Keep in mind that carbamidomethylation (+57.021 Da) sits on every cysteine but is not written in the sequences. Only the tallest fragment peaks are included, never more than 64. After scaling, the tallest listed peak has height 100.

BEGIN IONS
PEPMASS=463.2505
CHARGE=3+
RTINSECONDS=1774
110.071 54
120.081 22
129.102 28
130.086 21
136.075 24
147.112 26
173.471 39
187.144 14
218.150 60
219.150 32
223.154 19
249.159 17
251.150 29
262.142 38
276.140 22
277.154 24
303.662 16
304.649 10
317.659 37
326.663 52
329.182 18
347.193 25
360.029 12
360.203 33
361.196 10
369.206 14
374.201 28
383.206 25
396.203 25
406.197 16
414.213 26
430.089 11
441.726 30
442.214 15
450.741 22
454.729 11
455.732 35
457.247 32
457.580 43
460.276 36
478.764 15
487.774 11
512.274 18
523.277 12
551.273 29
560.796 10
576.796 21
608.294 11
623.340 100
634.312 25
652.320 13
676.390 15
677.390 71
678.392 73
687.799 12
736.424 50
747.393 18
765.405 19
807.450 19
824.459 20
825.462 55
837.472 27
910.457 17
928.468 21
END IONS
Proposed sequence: HLYHTLYLEAK 99%
Precursor error: +0.1 ppm
Matched intensity: 67%
Backbone bonds with an ion: 9 of 10
Stretches of unproven order: H1-L2
Interpreted peaks: imm(H) (110.071) | y1-H2O (129.102) | y1-NH3 (130.086) | imm(Y) (136.075) | y1 (147.112) | y2 (218.150) | a2 (223.154) | internal LY-CO (249.159) | b2 (251.150) | b4^2 (276.140) | internal LY (277.154) | y5-NH3^2 (303.662) | b5-H2O^2 (317.659) | b5^2 (326.663) | y3-H2O (329.182) | y3 (347.193) | y6-NH3^2 (360.203) | b6-H2O^2 (374.201) | b6^2 (383.206) | b3-H2O (396.203) | internal YLE (406.197) | b3 (414.213) | b7-H2O^2 (455.732) | precursor-H2O^3 (457.247) | precursor-H2O^3 iso1 (457.580) | y4 (460.276) | y8-H2O^2 (478.764) | b8-H2O^2 (512.274) | a4 (523.277) | b4 (551.273) | b9-H2O^2 (576.796) | y5 (623.340) | b5-H2O (634.312) | b5 (652.320) | y6 (736.424) | b6-H2O (747.393) | b6 (765.405) | y7 (837.472) | b7-H2O (910.457) | b7 (928.468)

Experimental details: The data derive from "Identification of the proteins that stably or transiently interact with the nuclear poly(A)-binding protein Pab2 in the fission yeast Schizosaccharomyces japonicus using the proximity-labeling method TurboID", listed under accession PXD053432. The sample under study is from Schizosaccharomyces japonicus. The sample: material: vegetative cells; genotype: Pab2-TurboID fusion; treatment: bait: Pab2-TurboID proximity labeling; extract: streptavidin enrichment of biotinylated proteins. The digesting enzyme was trypsin. Spectra were acquired by HCD fragmentation; the instrument was Orbitrap Fusion.